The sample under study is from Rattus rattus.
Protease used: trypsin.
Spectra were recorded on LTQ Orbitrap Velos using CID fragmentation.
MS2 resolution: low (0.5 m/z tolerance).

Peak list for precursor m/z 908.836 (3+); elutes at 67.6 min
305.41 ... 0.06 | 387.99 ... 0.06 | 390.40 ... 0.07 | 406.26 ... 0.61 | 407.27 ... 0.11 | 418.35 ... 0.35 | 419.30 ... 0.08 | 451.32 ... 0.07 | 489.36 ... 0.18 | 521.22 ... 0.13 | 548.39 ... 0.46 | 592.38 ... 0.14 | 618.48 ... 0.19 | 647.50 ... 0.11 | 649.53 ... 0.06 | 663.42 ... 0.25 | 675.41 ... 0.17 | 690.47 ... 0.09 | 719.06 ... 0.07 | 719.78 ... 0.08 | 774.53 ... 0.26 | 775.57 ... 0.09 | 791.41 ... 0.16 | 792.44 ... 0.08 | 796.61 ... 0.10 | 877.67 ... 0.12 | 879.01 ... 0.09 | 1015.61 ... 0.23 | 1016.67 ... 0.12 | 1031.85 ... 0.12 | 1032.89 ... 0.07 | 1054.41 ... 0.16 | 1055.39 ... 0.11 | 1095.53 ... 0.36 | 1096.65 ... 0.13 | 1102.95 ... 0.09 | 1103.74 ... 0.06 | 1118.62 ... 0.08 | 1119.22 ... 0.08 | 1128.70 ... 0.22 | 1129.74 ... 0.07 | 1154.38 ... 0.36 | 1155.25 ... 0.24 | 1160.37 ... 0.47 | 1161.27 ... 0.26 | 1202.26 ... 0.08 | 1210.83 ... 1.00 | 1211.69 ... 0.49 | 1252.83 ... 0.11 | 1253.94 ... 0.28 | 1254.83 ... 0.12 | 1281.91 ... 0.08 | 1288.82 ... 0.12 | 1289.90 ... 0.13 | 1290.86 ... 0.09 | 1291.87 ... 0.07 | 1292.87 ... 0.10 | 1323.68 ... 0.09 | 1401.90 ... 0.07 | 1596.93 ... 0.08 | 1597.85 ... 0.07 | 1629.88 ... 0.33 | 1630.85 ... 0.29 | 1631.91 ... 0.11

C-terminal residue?
Arginine [R].

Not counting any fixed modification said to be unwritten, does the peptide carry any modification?
Yes, list an iTRAQ 8-plex tag on the N-terminus, carbamidomethylation on C9, an iTRAQ 8-plex tag on K13 and carbamidomethylation on C18.

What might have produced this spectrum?
[iTRAQ8plex]-LAEGVQLLC[Carbamidomethyl]LIDK[iTRAQ8plex]AADAC[Carbamidomethyl]R, probability 0.99

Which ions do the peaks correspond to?
y3 +AC[Carbamidomethyl]R: 406.26
y4 +D: 521.22
y5 +A: 592.38
y6 +A: 663.42
y7 +K[iTRAQ8plex]: 1095.53
y7^2+: 548.39
y8 +D: 1210.83
y9 +I: 1323.68
y10^2+ +L: 719.06
y11 +C[Carbamidomethyl]: 1596.93
y16^2+: 1054.41
y17^2+ +E: 1118.62
y18^2+ +A: 1154.38
b1 +[iTRAQ8plex]-L: 418.35
b2 +A: 489.36
b3 +E: 618.48
b4 +G: 675.41
b5 +V: 774.53
b5^2+: 387.99
b7 +QL: 1015.61
b8 +L: 1128.70
b9 +C[Carbamidomethyl]: 1288.82
b10 +L: 1401.90
b12 +ID: 1629.88
b13^2+ +K[iTRAQ8plex]: 1031.85
b15^2+ +AA: 1102.95
b16^2+ +D: 1160.37
a1: 390.40
y3 M+1: 407.27
b1 M+1: 419.30
b5 M+1: 775.57
b7 M+1: 1016.67
y7 M+1: 1096.65
b8 M+1: 1129.74
y8 M+1: 1211.69
y11 M+1: 1597.85
b12 M+1: 1630.85

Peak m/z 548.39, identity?
m/z: 548.39 | Ion: y7^2+ | Description: the last 7 residues (KAADACR), charge 2+